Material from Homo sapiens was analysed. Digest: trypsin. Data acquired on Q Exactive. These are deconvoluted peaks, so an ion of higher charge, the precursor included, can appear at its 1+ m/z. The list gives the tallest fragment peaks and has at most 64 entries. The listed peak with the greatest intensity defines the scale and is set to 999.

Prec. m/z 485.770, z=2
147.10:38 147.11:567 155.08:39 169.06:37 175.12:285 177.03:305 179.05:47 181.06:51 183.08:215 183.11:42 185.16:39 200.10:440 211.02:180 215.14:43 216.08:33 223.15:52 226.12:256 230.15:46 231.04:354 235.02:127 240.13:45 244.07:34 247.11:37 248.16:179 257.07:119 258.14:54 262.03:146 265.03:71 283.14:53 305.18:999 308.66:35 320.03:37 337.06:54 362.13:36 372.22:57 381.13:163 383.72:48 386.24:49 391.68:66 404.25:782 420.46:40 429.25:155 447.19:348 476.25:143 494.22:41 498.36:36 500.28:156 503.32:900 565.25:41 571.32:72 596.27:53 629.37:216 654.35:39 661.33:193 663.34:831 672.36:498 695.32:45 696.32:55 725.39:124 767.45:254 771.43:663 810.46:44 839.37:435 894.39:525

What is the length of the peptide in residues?
Peptide length = 10 residues.

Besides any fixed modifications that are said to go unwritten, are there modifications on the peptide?
No, none to report.

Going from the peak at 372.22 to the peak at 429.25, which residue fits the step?
For a gap of 57.03, the match is glycine (G), with residue mass 57.02.

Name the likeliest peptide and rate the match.
AQVTAAGPQK [very strong]

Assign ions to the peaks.
771.43 y8+, 147.11 y1+, 672.36 y7+, 200.10 b2+, 226.12 AGP internal, 183.08 b2-NH3+, 500.28 y5+, 429.25 y4+, 571.32 y6+, 372.22 y3+, 258.14 y2-NH3+, 283.14 GPQ internal, 654.35 y7-H2O+

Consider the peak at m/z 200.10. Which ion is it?
Ion b2+ is the peak at m/z 200.10: the first 2 residues (AQ), charge 1+.

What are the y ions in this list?
y1, y3, y4, y5, y6, y7 and y8.

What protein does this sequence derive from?
YEATS domain-containing protein 2 (YEATS2, Q9ULM3), residues 720 to 729.